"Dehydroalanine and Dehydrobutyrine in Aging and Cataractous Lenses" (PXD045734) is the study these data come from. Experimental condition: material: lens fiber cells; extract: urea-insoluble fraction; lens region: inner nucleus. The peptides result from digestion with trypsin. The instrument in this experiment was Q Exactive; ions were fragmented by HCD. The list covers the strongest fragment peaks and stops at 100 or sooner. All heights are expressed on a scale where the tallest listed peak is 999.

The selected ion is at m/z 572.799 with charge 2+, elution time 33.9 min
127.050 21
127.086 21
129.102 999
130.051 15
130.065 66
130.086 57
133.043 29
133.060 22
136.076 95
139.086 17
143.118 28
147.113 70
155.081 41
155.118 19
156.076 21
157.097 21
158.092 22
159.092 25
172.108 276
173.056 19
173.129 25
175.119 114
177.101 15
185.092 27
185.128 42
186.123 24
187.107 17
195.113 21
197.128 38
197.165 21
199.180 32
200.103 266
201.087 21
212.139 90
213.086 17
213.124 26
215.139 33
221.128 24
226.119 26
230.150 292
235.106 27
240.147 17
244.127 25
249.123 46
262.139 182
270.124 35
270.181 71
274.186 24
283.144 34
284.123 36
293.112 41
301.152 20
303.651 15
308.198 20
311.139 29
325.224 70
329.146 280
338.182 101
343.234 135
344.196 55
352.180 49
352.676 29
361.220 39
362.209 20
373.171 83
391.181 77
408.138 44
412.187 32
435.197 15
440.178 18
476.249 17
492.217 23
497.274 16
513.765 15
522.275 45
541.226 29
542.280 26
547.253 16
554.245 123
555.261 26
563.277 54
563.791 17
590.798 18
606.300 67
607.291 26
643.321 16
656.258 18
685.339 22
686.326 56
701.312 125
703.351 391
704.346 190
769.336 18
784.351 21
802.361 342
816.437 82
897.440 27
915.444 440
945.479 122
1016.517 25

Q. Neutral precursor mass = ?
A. Applying (m/z − 1.00728) × 2 yields 1143.583 Da.

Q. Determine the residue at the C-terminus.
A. Lysine, symbol K.

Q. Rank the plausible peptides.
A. TKITFYEDK (99%)

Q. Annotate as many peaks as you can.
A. {"y1-H2O": 129.10, "y1-NH3": 130.09, "immonium Y": 136.08, "y1": 147.11, "b2-H2O": 212.14, "b2-NH3": 213.12, "b2": 230.15, "y2-H2O": 244.13, "y2": 262.14, "b3-H2O": 325.22, "b3": 343.23, "internal-ITF-H2O": 344.20, "internal-ITF": 362.21, "y3-H2O": 373.17, "y3": 391.18, "internal-YED": 408.14, "internal-TFY": 412.19, "internal-FYE": 440.18, "y8-NH3 2+": 513.77, "y8 2+": 522.28, "internal-TFYE": 541.23, "y4": 554.25, "parent-H2O 2+": 563.79, "y5": 701.31, "y6-H2O": 784.35, "y6": 802.36, "y7-H2O": 897.44, "y7": 915.44}

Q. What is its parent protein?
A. Gamma-crystallin S (CRYGS, P22914), residues 6 to 14.

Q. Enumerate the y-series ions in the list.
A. y1, y2, y3, y4, y5, y6, y7 and y8.

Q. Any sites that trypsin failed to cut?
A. 1 missed, following K2.

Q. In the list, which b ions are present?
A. b2 and b3.